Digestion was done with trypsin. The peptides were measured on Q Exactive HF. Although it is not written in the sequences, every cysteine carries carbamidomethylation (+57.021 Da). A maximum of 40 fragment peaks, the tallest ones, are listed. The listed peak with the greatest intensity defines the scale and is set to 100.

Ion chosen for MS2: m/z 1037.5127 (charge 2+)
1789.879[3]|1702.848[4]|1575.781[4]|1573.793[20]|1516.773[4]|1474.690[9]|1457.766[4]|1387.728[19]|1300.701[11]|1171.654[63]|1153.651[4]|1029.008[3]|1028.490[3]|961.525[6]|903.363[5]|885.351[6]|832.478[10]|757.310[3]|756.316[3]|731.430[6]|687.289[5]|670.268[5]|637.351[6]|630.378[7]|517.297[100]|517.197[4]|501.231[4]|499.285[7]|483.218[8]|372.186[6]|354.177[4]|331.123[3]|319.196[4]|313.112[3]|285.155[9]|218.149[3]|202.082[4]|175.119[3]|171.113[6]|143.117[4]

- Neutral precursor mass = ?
  Neutral mass = 2 × (m/z − 1.00728) = 2073.011 Da.

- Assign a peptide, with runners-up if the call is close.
  AVNSEGESEPLETTIPTTAK (0.99)

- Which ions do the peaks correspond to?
  218.149 y2; 319.196 y3; 517.297 y5; 630.378 y6; 731.430 y7; 832.478 y8; 961.525 y9; 1171.654 y11; 1300.701 y12; 1387.728 y13; 1516.773 y14; 1573.793 y15; 1702.848 y16; 1789.879 y17; 171.113 b2; 285.155 b3; 372.186 b4; 501.231 b5; 687.289 b7; 903.363 b9; 499.285 y5-H2O; 1153.651 y11-H2O; 354.177 b4-H2O; 483.218 b5-H2O; 670.268 b7-NH3; 756.316 b8-H2O; 757.310 b8-NH3; 885.351 b9-H2O; 143.117 a2; 1029.008 p-NH3 2+; 202.082 NS internal; 313.112 NSE-H2O internal; 331.123 NSE internal